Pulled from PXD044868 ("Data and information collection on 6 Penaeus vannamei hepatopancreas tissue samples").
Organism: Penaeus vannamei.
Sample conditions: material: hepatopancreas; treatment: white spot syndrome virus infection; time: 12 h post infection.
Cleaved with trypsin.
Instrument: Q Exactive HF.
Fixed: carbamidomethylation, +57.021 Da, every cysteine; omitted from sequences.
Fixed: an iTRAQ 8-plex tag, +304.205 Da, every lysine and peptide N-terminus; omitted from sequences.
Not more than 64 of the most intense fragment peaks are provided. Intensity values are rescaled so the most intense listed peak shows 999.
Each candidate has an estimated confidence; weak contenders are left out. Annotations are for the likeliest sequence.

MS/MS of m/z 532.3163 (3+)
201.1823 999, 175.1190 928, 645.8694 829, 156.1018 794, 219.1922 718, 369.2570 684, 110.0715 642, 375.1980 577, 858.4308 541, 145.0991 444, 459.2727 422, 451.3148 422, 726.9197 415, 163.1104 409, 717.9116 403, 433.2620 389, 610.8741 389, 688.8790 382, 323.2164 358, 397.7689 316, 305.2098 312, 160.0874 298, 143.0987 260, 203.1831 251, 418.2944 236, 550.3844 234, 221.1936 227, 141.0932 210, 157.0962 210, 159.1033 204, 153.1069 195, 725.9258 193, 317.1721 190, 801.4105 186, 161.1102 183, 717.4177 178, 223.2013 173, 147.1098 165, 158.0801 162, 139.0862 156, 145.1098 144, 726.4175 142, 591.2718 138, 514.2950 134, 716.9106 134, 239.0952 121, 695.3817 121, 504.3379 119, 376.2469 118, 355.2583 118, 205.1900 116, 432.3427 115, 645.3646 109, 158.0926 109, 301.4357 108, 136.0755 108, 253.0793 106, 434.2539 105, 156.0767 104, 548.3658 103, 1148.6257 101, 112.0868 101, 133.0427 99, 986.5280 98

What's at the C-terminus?
Residue: arginine (R).

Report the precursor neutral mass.
The expression (m/z − 1.00728) × 3 evaluates to 1593.927 Da.

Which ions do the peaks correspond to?
mz,ion
175.12,y1
375.20,y3
591.27,y5
801.41,y7
858.43,y8
369.26,b1²⁺
397.77,b2²⁺
610.87,b6²⁺
158.09,y1-NH3
112.09,immonium R-NH3
305.21,intact tag

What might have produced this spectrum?
KGPLTDAER (98%)

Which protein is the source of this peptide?
Putative microtubule-actin cross-linking factor 1 isoform X7 (C7M84_001425, A0A423TTQ8), residues 421 to 429.

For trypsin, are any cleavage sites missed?
1 in total, after K1.

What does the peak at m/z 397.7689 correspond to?
mz=397.7689; ion=b2²⁺; description=the first 2 residues (KG), charge 2+

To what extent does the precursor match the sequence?
From the calculated m/z, 532.3173, an error of -1.8 ppm follows.